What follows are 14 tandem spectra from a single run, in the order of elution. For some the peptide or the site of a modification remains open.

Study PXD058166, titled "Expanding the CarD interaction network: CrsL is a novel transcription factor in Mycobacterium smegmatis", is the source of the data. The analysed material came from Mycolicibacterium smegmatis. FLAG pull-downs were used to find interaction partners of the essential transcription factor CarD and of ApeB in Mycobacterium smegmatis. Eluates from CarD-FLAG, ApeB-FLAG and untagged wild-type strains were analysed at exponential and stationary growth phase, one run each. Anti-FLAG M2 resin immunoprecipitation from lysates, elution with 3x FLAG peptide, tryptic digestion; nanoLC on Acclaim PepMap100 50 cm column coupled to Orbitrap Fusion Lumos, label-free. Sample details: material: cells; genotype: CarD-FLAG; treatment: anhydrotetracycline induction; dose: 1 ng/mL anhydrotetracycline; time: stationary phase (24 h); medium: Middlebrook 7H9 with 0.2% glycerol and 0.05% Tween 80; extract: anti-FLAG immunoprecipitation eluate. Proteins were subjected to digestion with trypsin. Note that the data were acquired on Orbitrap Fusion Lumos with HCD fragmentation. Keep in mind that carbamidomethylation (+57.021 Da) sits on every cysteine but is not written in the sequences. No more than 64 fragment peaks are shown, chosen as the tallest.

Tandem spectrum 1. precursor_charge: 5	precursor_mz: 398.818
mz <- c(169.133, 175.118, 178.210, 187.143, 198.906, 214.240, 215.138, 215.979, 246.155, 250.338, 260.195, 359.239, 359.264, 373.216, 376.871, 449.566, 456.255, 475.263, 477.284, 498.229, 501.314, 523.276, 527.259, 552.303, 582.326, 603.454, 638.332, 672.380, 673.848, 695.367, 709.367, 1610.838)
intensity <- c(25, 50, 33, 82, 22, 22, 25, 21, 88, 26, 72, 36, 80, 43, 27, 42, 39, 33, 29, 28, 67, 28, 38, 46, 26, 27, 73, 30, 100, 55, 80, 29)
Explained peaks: 175.118 = y1; 246.155 = y2; 359.239 = y3; 638.332 = b12²⁺; 673.848 = b13²⁺; 449.566 = b13³⁺; 709.367 = b14²⁺; 456.255 = y4-H2O
Best hit: DGGVLRRPGHTEAAVDLAR
Confidence: 90%
Share of listed intensity explained: 36%
Bonds covered: 6 of 18
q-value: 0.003
Protein match: Riboflavin biosynthesis protein RibBA (ribAB, I7GAE8)

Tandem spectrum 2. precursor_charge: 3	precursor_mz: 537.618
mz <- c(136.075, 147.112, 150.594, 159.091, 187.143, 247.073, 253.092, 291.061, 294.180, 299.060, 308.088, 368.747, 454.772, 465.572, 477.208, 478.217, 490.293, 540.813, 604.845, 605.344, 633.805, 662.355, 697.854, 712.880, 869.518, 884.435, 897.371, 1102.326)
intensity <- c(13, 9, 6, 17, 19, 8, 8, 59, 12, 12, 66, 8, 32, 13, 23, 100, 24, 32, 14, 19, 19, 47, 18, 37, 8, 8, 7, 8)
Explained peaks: 454.772 = y9²⁺; 490.293 = y10²⁺; 540.813 = y11²⁺; 604.845 = y12²⁺; 662.355 = y13²⁺; 712.880 = y14²⁺; 159.091 = imm(W); 605.344 = y12²⁺ M+1
Best hit: WTDQTAPAAAVARPR
Confidence: 90%
Share of listed intensity explained: 34%
Bonds covered: 6 of 14
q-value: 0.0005

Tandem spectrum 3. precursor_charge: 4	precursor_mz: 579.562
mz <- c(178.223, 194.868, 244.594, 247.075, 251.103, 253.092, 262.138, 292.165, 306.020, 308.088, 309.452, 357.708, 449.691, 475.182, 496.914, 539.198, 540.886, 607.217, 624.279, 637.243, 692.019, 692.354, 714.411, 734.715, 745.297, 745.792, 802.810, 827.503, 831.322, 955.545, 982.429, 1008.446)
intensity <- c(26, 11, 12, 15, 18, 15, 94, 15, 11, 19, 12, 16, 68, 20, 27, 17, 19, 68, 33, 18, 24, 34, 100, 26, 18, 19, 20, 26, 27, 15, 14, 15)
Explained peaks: 714.411 = y6; 357.708 = y6²⁺; 955.545 = y8; 692.019 = y19³⁺; 734.715 = y20³⁺; 496.914 = b14³⁺; 692.354 = y19³⁺ M+1
Best hit: LKAAGHEAVCVSHQLPVETLR
Confidence: 90%
Share of listed intensity explained: 28%
Bonds covered: 5 of 20
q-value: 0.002
Protein match: Phosphoglycerate mutase (MSMEI_0944, I7G4H8)

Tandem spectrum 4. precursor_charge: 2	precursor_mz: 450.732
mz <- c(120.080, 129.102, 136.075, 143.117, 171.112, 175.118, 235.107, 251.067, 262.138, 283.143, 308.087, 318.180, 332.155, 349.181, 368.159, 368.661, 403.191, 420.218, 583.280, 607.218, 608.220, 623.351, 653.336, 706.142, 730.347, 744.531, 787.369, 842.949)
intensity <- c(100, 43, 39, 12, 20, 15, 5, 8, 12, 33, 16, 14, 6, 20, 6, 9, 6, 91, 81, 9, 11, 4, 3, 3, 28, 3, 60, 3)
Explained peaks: 175.118 = y1; 349.181 = y3; 420.218 = y4; 583.280 = y5; 730.347 = y6; 787.369 = y7; 171.112 = b2; 318.180 = b3; 332.155 = y3-NH3; 403.191 = y4-NH3; 143.117 = a2; 235.107 = internal-YA; 368.159 = internal-GFY; 120.080 = imm(F); 136.075 = imm(Y)
Best hit: LGFYASSR
Confidence: 99%
Share of listed intensity explained: 76%
Bonds covered: 6 of 7
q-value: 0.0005

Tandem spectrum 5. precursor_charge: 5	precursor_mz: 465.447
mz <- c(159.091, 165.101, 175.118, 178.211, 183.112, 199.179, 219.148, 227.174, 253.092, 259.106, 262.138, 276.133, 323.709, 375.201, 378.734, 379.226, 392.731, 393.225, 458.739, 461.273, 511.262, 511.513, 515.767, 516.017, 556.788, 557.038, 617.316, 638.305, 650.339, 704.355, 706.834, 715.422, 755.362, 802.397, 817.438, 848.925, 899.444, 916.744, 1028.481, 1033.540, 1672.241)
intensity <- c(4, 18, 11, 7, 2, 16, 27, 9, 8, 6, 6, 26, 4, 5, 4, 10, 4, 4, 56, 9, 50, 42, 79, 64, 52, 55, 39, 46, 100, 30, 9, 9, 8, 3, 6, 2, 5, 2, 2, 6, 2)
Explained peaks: 175.118 = y1; 458.739 = y7²⁺; 638.305 = y10²⁺; 706.834 = y11²⁺; 755.362 = y12²⁺; 617.316 = y15³⁺; 650.339 = y16³⁺; 375.201 = b3; 802.397 = y6-NH3; 899.444 = y7-NH3; 1028.481 = y8-NH3; 219.148 = a2; 159.091 = imm(W)
Best hit: VFQVLRAPHTEEPTNWSRR
Confidence: 90%
Share of listed intensity explained: 37%
Bonds covered: 7 of 18
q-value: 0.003
Protein match: RNA polymerase-binding transcription factor CarD (carD, A0R561)

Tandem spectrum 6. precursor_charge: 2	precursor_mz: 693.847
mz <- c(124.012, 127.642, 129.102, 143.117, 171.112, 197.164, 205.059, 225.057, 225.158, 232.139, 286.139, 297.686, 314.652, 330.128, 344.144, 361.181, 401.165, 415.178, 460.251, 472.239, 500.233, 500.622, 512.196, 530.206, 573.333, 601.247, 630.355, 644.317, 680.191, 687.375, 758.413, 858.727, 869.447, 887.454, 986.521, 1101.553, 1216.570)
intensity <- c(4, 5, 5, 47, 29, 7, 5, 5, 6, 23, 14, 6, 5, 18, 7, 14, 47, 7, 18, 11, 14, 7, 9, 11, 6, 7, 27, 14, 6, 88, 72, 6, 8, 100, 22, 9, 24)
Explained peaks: 232.139 = y2; 361.181 = y3; 460.251 = y4; 573.333 = y5; 630.355 = y6; 687.375 = y7; 758.413 = y8; 887.454 = y9; 986.521 = y10; 1101.553 = y11; 1216.570 = y12; 171.112 = b2; 286.139 = b3; 401.165 = b4; 500.233 = b5; 869.447 = y9-H2O; 143.117 = a2; 472.239 = a5; 330.128 = internal-VDD; 344.144 = internal-DVE; 415.178 = internal-DVEA
Best hit: AVDDVEAGGLVEGR
Confidence: 99%
Share of listed intensity explained: 85%
Bonds covered: 11 of 13
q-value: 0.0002
Protein match: Alpha/beta hydrolase family protein (MSMEI_1530, I7FGM4)

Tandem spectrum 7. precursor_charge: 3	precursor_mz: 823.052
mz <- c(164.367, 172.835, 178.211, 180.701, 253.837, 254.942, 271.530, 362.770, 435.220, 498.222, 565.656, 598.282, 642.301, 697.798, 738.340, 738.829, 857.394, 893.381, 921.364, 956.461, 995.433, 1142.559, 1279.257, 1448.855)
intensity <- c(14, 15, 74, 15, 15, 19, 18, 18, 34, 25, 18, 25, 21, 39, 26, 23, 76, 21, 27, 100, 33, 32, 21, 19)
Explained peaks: 435.220 = y5; 598.282 = y6; 857.394 = y9; 956.461 = y10; 1142.559 = y12; 738.340 = b7; 995.433 = b9; 498.222 = b9²⁺; 697.798 = b14-H2O²⁺
Best hit: IGHETEAEQMAGASVVSTAYGSSGK
Confidence: 90%
Share of listed intensity explained: 54%
Bonds covered: 7 of 24
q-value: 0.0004
Protein match: Heat-inducible transcription repressor HrcA (hrcA, A0R0T9)

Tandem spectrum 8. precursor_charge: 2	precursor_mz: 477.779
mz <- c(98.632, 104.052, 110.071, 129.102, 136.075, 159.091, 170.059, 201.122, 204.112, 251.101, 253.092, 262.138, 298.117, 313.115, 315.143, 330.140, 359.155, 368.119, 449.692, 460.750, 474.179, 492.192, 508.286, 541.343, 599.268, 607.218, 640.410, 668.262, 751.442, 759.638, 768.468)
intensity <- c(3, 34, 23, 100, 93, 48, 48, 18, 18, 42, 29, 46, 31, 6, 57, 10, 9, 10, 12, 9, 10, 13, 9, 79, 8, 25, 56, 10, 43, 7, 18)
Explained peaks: 541.343 = y5; 640.410 = y6; 768.468 = y7; 315.143 = b2; 751.442 = y7-NH3; 298.117 = b2-NH3; 159.091 = imm(W)
Best hit: WQVPLGVR
Confidence: 90%
Share of listed intensity explained: 36%
Bonds covered: 3 of 7
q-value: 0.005
Protein match: ESX-1 secretion system protein EccCb1 (eccCb1, A0QNJ2)

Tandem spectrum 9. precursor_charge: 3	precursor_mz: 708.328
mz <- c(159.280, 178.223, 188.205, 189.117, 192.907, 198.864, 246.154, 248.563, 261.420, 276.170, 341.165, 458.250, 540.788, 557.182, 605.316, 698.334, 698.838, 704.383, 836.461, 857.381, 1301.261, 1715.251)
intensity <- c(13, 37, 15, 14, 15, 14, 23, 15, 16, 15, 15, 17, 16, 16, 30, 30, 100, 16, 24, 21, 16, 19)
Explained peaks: 458.250 = y3; 605.316 = y4; 704.383 = y5; 857.381 = b7
Best hit: MRPEDIDAGGM(+15.99)ETVFPWR
Confidence: 60%
Also possible: other [40%]

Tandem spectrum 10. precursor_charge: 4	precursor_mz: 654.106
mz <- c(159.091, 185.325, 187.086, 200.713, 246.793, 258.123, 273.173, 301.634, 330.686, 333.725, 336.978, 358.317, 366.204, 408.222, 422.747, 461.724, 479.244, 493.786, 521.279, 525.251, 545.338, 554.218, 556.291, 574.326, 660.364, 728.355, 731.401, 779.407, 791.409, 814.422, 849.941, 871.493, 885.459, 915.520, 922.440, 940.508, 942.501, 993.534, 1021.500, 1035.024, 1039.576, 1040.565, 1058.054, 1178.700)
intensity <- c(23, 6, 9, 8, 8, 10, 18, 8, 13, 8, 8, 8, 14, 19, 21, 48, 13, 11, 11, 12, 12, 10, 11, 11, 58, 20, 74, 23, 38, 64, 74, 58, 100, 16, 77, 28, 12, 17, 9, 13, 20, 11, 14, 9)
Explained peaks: 660.364 = y6; 330.686 = y6²⁺; 731.401 = y7; 366.204 = y7²⁺; 422.747 = y8²⁺
Best hit: HGPRQPRPVHLDHELLALDVEGK
Confidence: 60%
Also possible: other [40%]

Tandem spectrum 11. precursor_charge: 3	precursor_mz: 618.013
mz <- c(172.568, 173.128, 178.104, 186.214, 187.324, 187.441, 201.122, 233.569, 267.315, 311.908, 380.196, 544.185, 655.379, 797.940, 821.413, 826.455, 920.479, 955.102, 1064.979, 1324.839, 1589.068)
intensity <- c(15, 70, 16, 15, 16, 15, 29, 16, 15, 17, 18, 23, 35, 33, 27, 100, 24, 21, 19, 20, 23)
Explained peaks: 655.379 = y12²⁺; 797.940 = y15²⁺; 826.455 = y16²⁺; 201.122 = b2; 173.128 = a2
Best hit: SLGPSTLEVAILDAGRPR
Confidence: 60%
Also possible: other [40%]

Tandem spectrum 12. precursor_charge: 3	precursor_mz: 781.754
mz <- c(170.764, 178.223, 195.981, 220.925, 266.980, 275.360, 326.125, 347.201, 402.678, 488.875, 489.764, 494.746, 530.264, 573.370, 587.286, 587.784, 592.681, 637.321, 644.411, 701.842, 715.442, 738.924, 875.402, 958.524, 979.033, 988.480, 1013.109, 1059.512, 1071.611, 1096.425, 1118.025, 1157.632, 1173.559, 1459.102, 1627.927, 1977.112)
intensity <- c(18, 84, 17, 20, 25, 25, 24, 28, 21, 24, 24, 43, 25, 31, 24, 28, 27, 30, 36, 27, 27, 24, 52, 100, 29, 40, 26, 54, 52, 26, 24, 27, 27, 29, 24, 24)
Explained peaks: 347.201 = y3; 573.370 = y5; 644.411 = y6; 715.442 = y7; 958.524 = y9; 1071.611 = y10; 875.402 = b9; 988.480 = b10; 494.746 = b10²⁺; 1059.512 = b11; 530.264 = b11²⁺; 1173.559 = b12; 587.286 = b12²⁺; 587.784 = b12²⁺ M+1
Best hit: RTVGMSGADLANVINEAALLTAR
Confidence: 90%
Share of listed intensity explained: 49%
Bonds covered: 10 of 22
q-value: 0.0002
Protein match: ATP-dependent zinc metalloprotease FtsH (ftsH, I7GG40)

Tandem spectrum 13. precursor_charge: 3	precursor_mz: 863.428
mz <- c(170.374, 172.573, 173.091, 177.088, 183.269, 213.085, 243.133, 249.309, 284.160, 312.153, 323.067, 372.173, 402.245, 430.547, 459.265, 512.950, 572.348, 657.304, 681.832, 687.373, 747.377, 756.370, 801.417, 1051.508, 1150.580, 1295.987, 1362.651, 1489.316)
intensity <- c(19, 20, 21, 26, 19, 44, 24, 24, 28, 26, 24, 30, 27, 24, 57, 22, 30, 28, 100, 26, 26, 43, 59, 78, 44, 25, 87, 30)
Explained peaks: 402.245 = y4; 459.265 = y5; 572.348 = y6; 687.373 = y7; 801.417 = y8; 1051.508 = y10; 1150.580 = y11; 1362.651 = y13; 681.832 = y13²⁺; 657.304 = b6; 756.370 = b7; 173.091 = a2; 213.085 = internal-PD; 243.133 = internal-LE; 312.153 = internal-VPD; 372.173 = internal-LEE
Best hit: AEVEDLVLEEVPDVSYNDIGGLGR
Confidence: 90%
Share of listed intensity explained: 72%
Bonds covered: 10 of 23
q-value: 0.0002
Protein match: Proteasome-associated ATPase (mpa, A0QZ54)

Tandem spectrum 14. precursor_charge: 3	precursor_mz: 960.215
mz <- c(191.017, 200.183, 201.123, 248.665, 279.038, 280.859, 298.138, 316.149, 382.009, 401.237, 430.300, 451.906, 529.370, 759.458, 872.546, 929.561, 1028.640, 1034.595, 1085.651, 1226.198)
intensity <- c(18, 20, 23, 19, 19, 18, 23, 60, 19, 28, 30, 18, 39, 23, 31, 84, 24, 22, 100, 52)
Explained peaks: 430.300 = y4; 529.370 = y5; 759.458 = y7; 872.546 = y8; 929.561 = y9; 1028.640 = y10; 1085.651 = y11; 201.123 = b2; 316.149 = b3; 298.138 = b3-H2O
Best hit: VTDLPLSVKPNNLASMLGVGLTEVGLLK
Confidence: 90%
Share of listed intensity explained: 65%
Bonds covered: 9 of 27
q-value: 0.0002
Protein match: Probable malate:quinone oxidoreductase (mqo, A0QVL2)